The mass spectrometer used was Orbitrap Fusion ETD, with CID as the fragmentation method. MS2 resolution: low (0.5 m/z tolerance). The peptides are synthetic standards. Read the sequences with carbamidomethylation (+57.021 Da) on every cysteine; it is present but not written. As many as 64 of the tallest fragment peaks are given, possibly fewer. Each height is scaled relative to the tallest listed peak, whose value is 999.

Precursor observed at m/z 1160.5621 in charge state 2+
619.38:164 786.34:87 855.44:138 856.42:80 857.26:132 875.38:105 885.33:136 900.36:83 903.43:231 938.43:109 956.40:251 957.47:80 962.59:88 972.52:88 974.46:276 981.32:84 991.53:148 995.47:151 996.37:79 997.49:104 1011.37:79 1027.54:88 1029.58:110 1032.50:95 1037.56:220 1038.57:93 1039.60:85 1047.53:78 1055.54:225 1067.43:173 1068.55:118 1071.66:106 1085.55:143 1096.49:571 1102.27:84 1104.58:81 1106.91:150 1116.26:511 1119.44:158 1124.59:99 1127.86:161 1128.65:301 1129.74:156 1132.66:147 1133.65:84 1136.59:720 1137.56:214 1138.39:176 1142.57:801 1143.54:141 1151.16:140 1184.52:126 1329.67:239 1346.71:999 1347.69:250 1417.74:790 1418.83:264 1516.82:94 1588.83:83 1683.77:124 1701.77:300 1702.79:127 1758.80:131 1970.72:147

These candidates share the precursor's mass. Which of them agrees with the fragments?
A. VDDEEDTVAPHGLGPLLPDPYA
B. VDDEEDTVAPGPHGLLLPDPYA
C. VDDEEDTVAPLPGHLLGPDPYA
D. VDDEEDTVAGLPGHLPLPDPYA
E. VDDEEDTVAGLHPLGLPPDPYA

C, i.e. VDDEEDTVAPLPGHLLGPDPYA.

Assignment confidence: fairly confident, 90%
Labelled peaks:
m/z 619.38: y6
m/z 1136.59: y11
m/z 1346.71: y13 +PL
m/z 1417.74: y14 +A
m/z 1516.82: y15 +V
m/z 903.43: b8
m/z 974.46: b9 +A
m/z 1184.52: b11 +PL
m/z 1588.83: b15
m/z 1701.77: b16 +L
m/z 1758.80: b17 +G
m/z 1116.26: b21²⁺
m/z 786.34: b7-H2O
m/z 885.33: b8-H2O
m/z 956.40: b9-H2O
m/z 1683.77: b16-H2O
m/z 875.38: a8
m/z 957.47: b9-H2O+i
m/z 1137.56: y11+i
m/z 1347.69: y13+i
m/z 1418.83: y14+i
m/z 1702.79: b16+i